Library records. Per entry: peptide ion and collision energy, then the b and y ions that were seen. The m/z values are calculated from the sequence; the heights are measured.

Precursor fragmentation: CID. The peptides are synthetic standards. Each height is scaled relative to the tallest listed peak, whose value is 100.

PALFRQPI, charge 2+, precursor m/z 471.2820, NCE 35
[
  844.504 (rel. 21.0) (y7)
  810.462 (rel. 10.0) (b7)
  773.467 (rel. 100.0) (y6)
  713.409 (rel. 66.0) (b6)
  660.383 (rel. 84.0) (y5)
  585.351 (rel. 16.0) (b5)
  513.314 (rel. 36.0) (y4)
  429.250 (rel. 12.0) (b4)
  422.756 (rel. 6.0) (y7++)
  405.735 (rel. 47.0) (b7++)
  387.237 (rel. 15.0) (y6++)
  357.213 (rel. 20.0) (y3)
  293.179 (rel. 1.0) (b5++)
  282.181 (rel. 33.0) (b3)
  257.161 (rel. 3.0) (y4++)
  229.155 (rel. 54.0) (y2)
  169.097 (rel. 51.0) (b2)
]

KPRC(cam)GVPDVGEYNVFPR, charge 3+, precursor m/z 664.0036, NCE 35
[
  1292.627 (rel. 5.0) (y11)
  1195.589 (rel. 6.0) (b11)
  1080.547 (rel. 21.0) (y9)
  1066.546 (rel. 4.0) (b10)
  1009.525 (rel. 7.0) (b9)
  981.479 (rel. 49.0) (y8)
  931.454 (rel. 100.0) (y16++)
  924.457 (rel. 11.0) (y7)
  910.456 (rel. 10.0) (b8)
  908.446 (rel. 4.0) (b16++)
  882.928 (rel. 9.0) (y15++)
  859.920 (rel. 13.0) (b15++)
  804.877 (rel. 2.0) (y14++)
  795.415 (rel. 36.0) (y6)
  786.385 (rel. 32.0) (b14++)
  736.851 (rel. 14.0) (b13++)
  724.862 (rel. 4.0) (y13++)
  698.377 (rel. 49.0) (b6)
  696.351 (rel. 4.0) (y12++)
  679.830 (rel. 18.0) (b12++)
  646.817 (rel. 77.0) (y11++)
  632.352 (rel. 45.0) (y5)
  599.308 (rel. 17.0) (b5)
  598.298 (rel. 37.0) (b11++)
  542.287 (rel. 6.0) (b4)
  540.777 (rel. 6.0) (y9++)
  533.777 (rel. 19.0) (b10++)
  518.309 (rel. 17.0) (y4)
  505.266 (rel. 27.0) (b9++)
  491.243 (rel. 12.0) (y8++)
  462.732 (rel. 1.0) (y7++)
  455.732 (rel. 34.0) (b8++)
  419.240 (rel. 28.0) (y3)
  398.211 (rel. 5.0) (y6++)
  382.256 (rel. 3.0) (b3)
  349.692 (rel. 10.0) (b6++)
  300.158 (rel. 2.0) (b5++)
  272.172 (rel. 9.0) (y2)
  271.647 (rel. 1.0) (b4++)
  226.155 (rel. 2.0) (b2)
]

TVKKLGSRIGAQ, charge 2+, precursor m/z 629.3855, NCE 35
[
  1111.695 (rel. 22.0) (b11)
  1057.648 (rel. 8.0) (y10)
  1040.657 (rel. 4.0) (b10)
  983.636 (rel. 10.0) (b9)
  929.553 (rel. 61.0) (y9)
  870.552 (rel. 9.0) (b8)
  801.458 (rel. 91.0) (y8)
  714.451 (rel. 2.0) (b7)
  688.374 (rel. 92.0) (y7)
  578.862 (rel. 7.0) (y11++)
  570.397 (rel. 28.0) (b5)
  556.351 (rel. 21.0) (b11++)
  544.320 (rel. 7.0) (y5)
  529.327 (rel. 100.0) (y10++)
  520.832 (rel. 17.0) (b10++)
  492.322 (rel. 10.0) (b9++)
  465.280 (rel. 18.0) (y9++)
  457.313 (rel. 15.0) (b4)
  435.780 (rel. 1.0) (b8++)
  388.219 (rel. 5.0) (y4)
  329.218 (rel. 4.0) (b3)
  275.135 (rel. 2.0) (y3)
  201.123 (rel. 2.0) (b2)
]

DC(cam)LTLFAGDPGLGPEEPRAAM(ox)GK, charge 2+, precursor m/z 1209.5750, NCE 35
[
  1815.869 (rel. 2.0) (y18)
  1672.752 (rel. 2.0) (b16)
  1668.801 (rel. 3.0) (y17)
  1597.764 (rel. 5.0) (y16)
  1543.710 (rel. 1.0) (b15)
  1540.742 (rel. 2.0) (y15)
  1425.715 (rel. 100.0) (y14)
  1317.614 (rel. 2.0) (b13)
  1271.641 (rel. 1.0) (y12)
  1260.593 (rel. 4.0) (b12)
  1158.557 (rel. 8.0) (y11)
  1152.062 (rel. 11.0) (y22++)
  1147.509 (rel. 2.0) (b11)
  1136.522 (rel. 1.0) (b22++)
  1101.536 (rel. 4.0) (y10)
  1090.487 (rel. 1.0) (b10)
  1015.504 (rel. 1.0) (y20++)
  993.435 (rel. 17.0) (b9)
  964.980 (rel. 2.0) (y19++)
  908.438 (rel. 2.0) (y18++)
  878.408 (rel. 4.0) (b8)
  875.440 (rel. 4.0) (y8)
  821.386 (rel. 9.0) (b7)
  750.349 (rel. 7.0) (b6)
  746.398 (rel. 9.0) (y7)
  713.361 (rel. 7.0) (y14++)
  603.281 (rel. 4.0) (b5)
  490.197 (rel. 2.0) (b4)
]

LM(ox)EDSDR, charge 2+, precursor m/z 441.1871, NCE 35
[
  768.283 (rel. 11.0) (y6)
  707.255 (rel. 4.0) (b6)
  621.247 (rel. 100.0) (y5)
  505.196 (rel. 4.0) (b4)
  492.205 (rel. 14.0) (y4)
  390.169 (rel. 7.0) (b3)
  384.645 (rel. 17.0) (y6++)
  377.178 (rel. 10.0) (y3)
  290.146 (rel. 1.0) (y2)
  261.127 (rel. 23.0) (b2)
  246.606 (rel. 3.0) (y4++)
  175.119 (rel. 5.0) (y1)
]

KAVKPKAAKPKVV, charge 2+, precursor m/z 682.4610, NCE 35
[
  1164.783 (rel. 2.0) (y11)
  1065.714 (rel. 10.0) (y10)
  1019.672 (rel. 4.0) (b10)
  937.619 (rel. 90.0) (y9)
  922.620 (rel. 69.0) (b9)
  794.525 (rel. 17.0) (b8)
  723.488 (rel. 2.0) (b7)
  712.472 (rel. 5.0) (y7)
  652.450 (rel. 7.0) (b6)
  641.434 (rel. 4.0) (y6)
  623.922 (rel. 100.0) (b12++)
  618.414 (rel. 32.0) (y12++)
  582.895 (rel. 22.0) (y11++)
  574.387 (rel. 61.0) (b11++)
  570.397 (rel. 7.0) (y5)
  533.361 (rel. 4.0) (y10++)
  524.355 (rel. 6.0) (b5)
  510.340 (rel. 12.0) (b10++)
  469.313 (rel. 3.0) (y9++)
  442.302 (rel. 29.0) (y4)
  427.303 (rel. 26.0) (b4)
  345.250 (rel. 4.0) (y3)
  299.208 (rel. 11.0) (b3)
  217.155 (rel. 1.0) (y2)
]

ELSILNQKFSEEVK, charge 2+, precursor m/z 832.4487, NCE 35
[
  1517.785 (rel. 14.7) (b13)
  1421.763 (rel. 14.7) (y12)
  1418.716 (rel. 26.5) (b12)
  1334.731 (rel. 8.8) (y11)
  1289.674 (rel. 11.8) (b11)
  1221.647 (rel. 79.4) (y10)
  1160.631 (rel. 5.9) (b10)
  1108.563 (rel. 100.0) (y9)
  1073.599 (rel. 14.7) (b9)
  994.520 (rel. 26.5) (y8)
  926.531 (rel. 2.9) (b8)
  866.462 (rel. 32.3) (y7)
  798.436 (rel. 5.9) (b7)
  767.927 (rel. 32.3) (y13++)
  759.396 (rel. 5.9) (b13++)
  738.367 (rel. 50.0) (y6)
  711.385 (rel. 82.4) (y12++)
  709.862 (rel. 5.9) (b12++)
  670.377 (rel. 5.9) (b6)
  667.869 (rel. 29.4) (y11++)
  611.327 (rel. 23.5) (y10++)
  591.298 (rel. 35.3) (y5)
  556.334 (rel. 5.9) (b5)
  554.785 (rel. 8.8) (y9++)
  504.266 (rel. 8.8) (y4)
  443.250 (rel. 5.9) (b4)
  375.224 (rel. 8.8) (y3)
  330.166 (rel. 5.9) (b3)
  246.181 (rel. 11.8) (y2)
]

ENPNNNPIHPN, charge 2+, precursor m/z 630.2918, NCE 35
[
  1030.470 (rel. 6.0) (b9)
  1016.491 (rel. 11.0) (y9)
  919.438 (rel. 1.0) (y8)
  893.411 (rel. 3.0) (b8)
  805.395 (rel. 3.0) (y7)
  691.352 (rel. 11.0) (y6)
  683.274 (rel. 6.0) (b6)
  577.309 (rel. 41.0) (y5)
  569.231 (rel. 2.0) (b5)
  565.771 (rel. 2.0) (y10++)
  508.749 (rel. 100.0) (y9++)
  367.172 (rel. 9.0) (y3)
  244.093 (rel. 2.0) (b2)
  230.114 (rel. 8.0) (y2)
]